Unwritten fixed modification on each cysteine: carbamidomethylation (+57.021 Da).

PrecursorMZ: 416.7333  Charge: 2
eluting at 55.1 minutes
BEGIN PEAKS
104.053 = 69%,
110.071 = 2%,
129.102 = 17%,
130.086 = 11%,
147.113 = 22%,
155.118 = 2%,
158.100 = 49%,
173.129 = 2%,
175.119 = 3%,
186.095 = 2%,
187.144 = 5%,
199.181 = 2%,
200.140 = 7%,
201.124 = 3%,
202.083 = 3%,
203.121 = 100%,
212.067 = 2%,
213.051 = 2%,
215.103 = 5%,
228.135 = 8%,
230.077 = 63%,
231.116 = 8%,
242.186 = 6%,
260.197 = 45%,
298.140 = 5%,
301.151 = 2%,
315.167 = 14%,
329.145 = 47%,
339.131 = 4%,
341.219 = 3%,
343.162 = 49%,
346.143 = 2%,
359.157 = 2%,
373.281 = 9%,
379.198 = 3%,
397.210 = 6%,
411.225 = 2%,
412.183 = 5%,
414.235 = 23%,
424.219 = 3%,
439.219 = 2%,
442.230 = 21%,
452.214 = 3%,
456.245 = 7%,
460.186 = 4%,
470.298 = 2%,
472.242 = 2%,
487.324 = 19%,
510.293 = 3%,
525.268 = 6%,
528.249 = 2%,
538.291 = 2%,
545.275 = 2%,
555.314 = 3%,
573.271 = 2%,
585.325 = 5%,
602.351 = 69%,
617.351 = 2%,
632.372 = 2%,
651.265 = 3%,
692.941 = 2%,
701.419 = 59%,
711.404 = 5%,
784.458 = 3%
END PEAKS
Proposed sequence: MVDNILK - 0.99
Modifications: none; Error: -0.5 ppm; Explained intensity: 78%; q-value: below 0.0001; Measured neutral mass: 831.452 Da
Fragment ions: 104.053 [imm. M], 129.102 [y1-H2O], 130.086 [y1-NH3], 147.113 [y1], 200.140 [NI-CO internal], 202.083 [DN-CO internal], 203.121 [a2], 215.103 [VD internal], 228.135 [NI internal], 230.077 [DN internal], 231.116 [b2], 242.186 [y2-H2O], 260.197 [y2], 329.145 [VDN internal], 341.219 [NIL internal], 343.162 [DNI internal], 346.143 [b3], 373.281 [y3], 442.230 [VDNI internal], 456.245 [DNIL internal], 460.186 [b4], 470.298 [y4-NH3], 487.324 [y4], 545.275 [a5], 573.271 [b5], 585.325 [y5-NH3], 602.351 [y5], 701.419 [y6]

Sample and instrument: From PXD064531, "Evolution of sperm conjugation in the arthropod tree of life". Enzyme used for proteolysis: trypsin. For these measurements the instrument was Orbitrap Fusion Lumos.